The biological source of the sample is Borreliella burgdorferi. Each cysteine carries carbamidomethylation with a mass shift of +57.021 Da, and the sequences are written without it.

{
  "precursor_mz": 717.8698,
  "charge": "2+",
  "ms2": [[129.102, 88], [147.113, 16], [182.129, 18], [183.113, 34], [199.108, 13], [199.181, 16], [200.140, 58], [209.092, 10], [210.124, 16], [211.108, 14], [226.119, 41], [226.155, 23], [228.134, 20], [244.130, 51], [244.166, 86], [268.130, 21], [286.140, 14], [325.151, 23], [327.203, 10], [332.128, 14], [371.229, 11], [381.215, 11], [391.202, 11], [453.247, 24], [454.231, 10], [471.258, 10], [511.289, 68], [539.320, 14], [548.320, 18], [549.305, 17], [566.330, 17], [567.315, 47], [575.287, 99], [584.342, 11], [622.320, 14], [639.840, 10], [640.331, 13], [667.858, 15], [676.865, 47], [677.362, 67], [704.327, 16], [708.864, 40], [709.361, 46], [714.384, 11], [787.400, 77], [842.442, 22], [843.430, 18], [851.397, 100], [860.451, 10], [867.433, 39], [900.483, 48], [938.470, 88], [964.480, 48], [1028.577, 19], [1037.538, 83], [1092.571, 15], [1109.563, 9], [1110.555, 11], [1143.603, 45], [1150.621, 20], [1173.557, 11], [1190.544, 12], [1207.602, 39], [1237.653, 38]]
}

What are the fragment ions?
129.102: y1-H2O+ | 147.113: y1+ | 200.140: a2+ | 210.124: b2-H2O+ | 211.108: b2-NH3+ | 226.155: y2-H2O+ | 228.134: b2+ | 244.130: int(DK) | 244.166: y2+ | 325.151: b3-H2O+ | 327.203: y3-CH4SO+ | 332.128: int(PSM[Oxidation]) | 391.202: y3+ | 453.247: b4-H2O+ | 454.231: b4-NH3+ | 471.258: b4+ | 511.289: y5-CH4SO+ | 566.330: b5-H2O+ | 567.315: b5-NH3+ | 575.287: y5+ | 584.342: b5+ | 640.331: y6-CH4SO+ | 704.327: y6+ | 708.864: precursor-H2O++ | 709.361: precursor-NH3++ | 714.384: b6-NH3+ | 787.400: y7-CH4SO+ | 842.442: b7-H2O+ | 843.430: b7-NH3+ | 851.397: y7+ | 860.451: b7+ | 900.483: y8-CH4SO+ | 964.480: y8+ | 1028.577: y9-CH4SO+ | 1092.571: y9+ | 1143.603: y10-CH4SO+ | 1173.557: b10-H2O+ | 1207.602: y10+

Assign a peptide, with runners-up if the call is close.
1) QVDKIFEPSM[Oxidation]PK 99%